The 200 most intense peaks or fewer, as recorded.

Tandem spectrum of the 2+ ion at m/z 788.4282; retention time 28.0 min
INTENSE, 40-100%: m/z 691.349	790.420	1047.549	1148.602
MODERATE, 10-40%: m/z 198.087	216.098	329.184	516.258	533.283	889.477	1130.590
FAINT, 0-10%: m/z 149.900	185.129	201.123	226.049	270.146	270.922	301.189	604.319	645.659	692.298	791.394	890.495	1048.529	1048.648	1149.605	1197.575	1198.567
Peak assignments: 533.283 y4; 604.319 y5 +A; 691.349 y6 +S; 790.420 y7 +V; 889.477 y8 +V; 1047.549 y10 +GT; 1148.602 y11 +T; 216.098 b3 +GSA; 329.184 b4 +L; 516.258 y4-17; 1130.590 y11-18; 198.087 b3-18; 301.189 a4; 185.129 AL internal; 201.123 VT internal; 1149.605 y11 13C
Top candidate: GSALVTGTVVSAPNFR
Estimated probability: 0.99
Bond coverage: 9 of 15
Source protein: Choice-of-anchor A domain-containing protein (ACA1_157320, L8H9Z6)

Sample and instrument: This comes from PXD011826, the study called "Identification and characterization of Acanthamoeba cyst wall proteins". Source species: Acanthamoeba castellanii str. Neff. Cysts bead-beaten, cyst walls purified on Percoll gradient and membrane filtration, reduced, alkylated, trypsin or chymotrypsin digestion; C18 nanoUPLC, 2-40% ACN gradient 40 or 90 min, Q Exactive or Q Exactive HF, data-dependent. The sample: strain: Neff; material: purified mature cyst walls. Proteins were subjected to digestion with trypsin.